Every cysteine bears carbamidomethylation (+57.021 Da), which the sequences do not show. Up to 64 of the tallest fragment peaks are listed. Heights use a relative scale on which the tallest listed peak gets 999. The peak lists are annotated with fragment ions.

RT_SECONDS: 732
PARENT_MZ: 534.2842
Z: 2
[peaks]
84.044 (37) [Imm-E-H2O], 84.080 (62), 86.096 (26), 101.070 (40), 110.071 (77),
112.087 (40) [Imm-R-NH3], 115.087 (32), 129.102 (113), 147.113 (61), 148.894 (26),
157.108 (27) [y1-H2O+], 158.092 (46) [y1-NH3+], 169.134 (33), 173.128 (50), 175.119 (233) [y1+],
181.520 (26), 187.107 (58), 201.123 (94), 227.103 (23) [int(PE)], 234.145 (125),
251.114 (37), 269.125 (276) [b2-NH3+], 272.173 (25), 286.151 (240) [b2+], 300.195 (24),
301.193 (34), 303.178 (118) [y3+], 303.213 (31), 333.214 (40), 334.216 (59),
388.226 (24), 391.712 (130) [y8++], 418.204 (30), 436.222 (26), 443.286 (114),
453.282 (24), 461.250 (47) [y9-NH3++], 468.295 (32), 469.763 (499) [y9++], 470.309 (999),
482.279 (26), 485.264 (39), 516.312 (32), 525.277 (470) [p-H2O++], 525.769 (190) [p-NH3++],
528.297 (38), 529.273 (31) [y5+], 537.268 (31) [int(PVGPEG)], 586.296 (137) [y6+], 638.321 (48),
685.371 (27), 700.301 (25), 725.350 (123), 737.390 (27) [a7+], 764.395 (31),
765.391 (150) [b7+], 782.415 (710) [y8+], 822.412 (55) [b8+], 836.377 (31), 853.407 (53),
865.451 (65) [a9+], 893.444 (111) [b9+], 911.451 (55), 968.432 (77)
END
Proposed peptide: ERPVGPEGAR
Estimated confidence: 99%
PTMs: none
Mass error: +1.8 ppm
Matched intensity: 56%
Bonds covered: 7 of 9
Protein match: SPOC domain-containing protein (TGME49_224720, S8G5M4)
Position in protein: 130-139
Protein's organism: Toxoplasma gondii

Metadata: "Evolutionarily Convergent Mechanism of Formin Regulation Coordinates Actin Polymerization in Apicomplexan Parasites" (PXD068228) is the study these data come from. Sample organism: Toxoplasma gondii ME49. Sample details: strain: ME49; extract: in-gel tryptic digest. Proteins were digested with trypsin. Instrument | Orbitrap Eclipse.